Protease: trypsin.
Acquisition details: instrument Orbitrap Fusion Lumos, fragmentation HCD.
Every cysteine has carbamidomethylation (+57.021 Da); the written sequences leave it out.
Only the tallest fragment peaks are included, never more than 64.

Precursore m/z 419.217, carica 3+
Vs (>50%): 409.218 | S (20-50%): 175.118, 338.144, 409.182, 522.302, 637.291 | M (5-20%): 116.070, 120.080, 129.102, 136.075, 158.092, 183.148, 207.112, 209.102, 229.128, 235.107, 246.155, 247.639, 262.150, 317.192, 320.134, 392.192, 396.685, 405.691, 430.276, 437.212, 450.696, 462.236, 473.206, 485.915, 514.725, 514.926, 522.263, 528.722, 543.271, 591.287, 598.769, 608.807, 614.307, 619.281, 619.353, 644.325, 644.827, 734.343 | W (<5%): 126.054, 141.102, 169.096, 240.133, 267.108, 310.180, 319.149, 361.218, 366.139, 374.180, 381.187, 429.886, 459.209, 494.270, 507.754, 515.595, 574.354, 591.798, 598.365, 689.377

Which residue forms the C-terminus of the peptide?
Arginine [R].

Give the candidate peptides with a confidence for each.
AEHALDPIYAR, probability 99%

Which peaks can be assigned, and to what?
Y immonium 136.075; y1-NH3 158.092; y1 175.118; int(YA-CO) 207.112; int(HA) 209.102; y2-NH3 229.128; int(YA) 235.107; y2 246.155; int(EH) 267.108; y5++ 310.180; b6++ 319.149; b3-H2O 320.134; b3 338.144; a4 381.187; y3-NH3 392.192; b4 409.182; y3 409.218; int(HALD) 437.212; a5 494.270; b5 522.263; y4 522.302; b6-H2O 619.281; y5 619.353; b6 637.291; b7 734.343

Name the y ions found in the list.
y1, y2, y3, y4 and y5.

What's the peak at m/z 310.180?
The peak at m/z 310.180 is the ion y5++, which here means the last 5 residues (PIYAR), charge 2+.

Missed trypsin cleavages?
It has none.

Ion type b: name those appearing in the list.
b3, b4, b5, b6 and b7.